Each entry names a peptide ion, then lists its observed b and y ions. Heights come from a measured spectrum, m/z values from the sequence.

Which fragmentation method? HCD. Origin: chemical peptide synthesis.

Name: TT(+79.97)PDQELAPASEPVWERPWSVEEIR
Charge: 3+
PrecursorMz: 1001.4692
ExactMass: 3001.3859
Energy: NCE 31
peak_list:
  1034.018: 1.000  # y17 2+
  1069.537: 0.440  # y18 2+
  1126.079: 0.250  # y19 2+
  1190.600: 0.140  # y20 2+
  841.936: 0.130  # y13 2+
  288.203: 0.060  # y2
  1254.630: 0.040  # y21 2+
  1360.669: 0.040  # y23 2+
  175.119: 0.030  # y1
  949.973: 0.030  # y15 2+
  985.492: 0.030  # y16 2+
  1312.143: 0.030  # y22 2+
  906.457: 0.020  # y14 2+
  1015.521: 0.020  # y8
  283.069: 0.010  # b2
  586.315: 0.010  # y9 2+
  743.875: 0.010  # y11 2+

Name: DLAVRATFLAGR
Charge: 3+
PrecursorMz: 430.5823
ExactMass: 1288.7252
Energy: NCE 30
peak_list:
  531.314: 1.000  # y10 2+
  495.796: 0.190  # y9 2+
  229.118: 0.100  # b2
  303.178: 0.100  # y3
  416.262: 0.060  # y4
  735.415: 0.050  # y7
  874.478: 0.040  # b8
  175.119: 0.030  # y1
  563.330: 0.030  # y5
  232.140: 0.020  # y2
  437.743: 0.020  # b8 2+
  446.262: 0.020  # y8 2+
  587.856: 0.020  # y11 2+
  664.378: 0.020  # y6
  727.410: 0.020  # b7
  300.155: 0.010  # b3

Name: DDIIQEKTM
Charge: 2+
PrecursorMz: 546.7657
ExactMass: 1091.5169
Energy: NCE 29
peak_list:
  344.145: 1.000  # b3
  749.386: 0.760  # y6
  636.302: 0.700  # y5
  231.061: 0.370  # b2
  508.244: 0.310  # y4
  150.058: 0.280  # y1
  251.106: 0.240  # y2
  379.201: 0.240  # y3
  457.229: 0.160  # b4
  943.473: 0.130  # b8
  375.197: 0.120  # y6 2+
  714.330: 0.110  # b6
  862.470: 0.100  # y7
  431.739: 0.080  # y7 2+
  585.288: 0.050  # b5
  318.655: 0.020  # y5 2+
  489.252: 0.020  # y8 2+
  842.425: 0.020  # b7

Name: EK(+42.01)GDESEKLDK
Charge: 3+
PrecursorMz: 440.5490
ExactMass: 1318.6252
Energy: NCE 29
peak_list:
  510.746: 1.000  # y9 2+
  147.113: 0.170  # y1
  424.722: 0.170  # y7 2+
  719.393: 0.170  # y6
  482.235: 0.140  # y8 2+
  375.224: 0.130  # y3
  262.140: 0.120  # y2
  360.200: 0.100  # y6 2+
  503.319: 0.100  # y4
  595.799: 0.060  # y10 2+
  632.361: 0.060  # y5
  848.436: 0.060  # y7
  300.155: 0.030  # b2
  252.163: 0.020  # y4 2+
  472.204: 0.010  # b4

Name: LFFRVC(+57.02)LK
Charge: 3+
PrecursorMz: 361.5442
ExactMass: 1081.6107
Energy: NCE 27
peak_list:
  485.271: 1.000  # y7 2+
  411.736: 0.560  # y6 2+
  147.113: 0.150  # y1
  823.428: 0.100  # b6
  260.197: 0.040  # y2
  822.465: 0.040  # y6
  519.296: 0.030  # y4
  675.397: 0.030  # y5
  261.160: 0.020  # b2
  338.202: 0.020  # y5 2+
  420.228: 0.020  # y3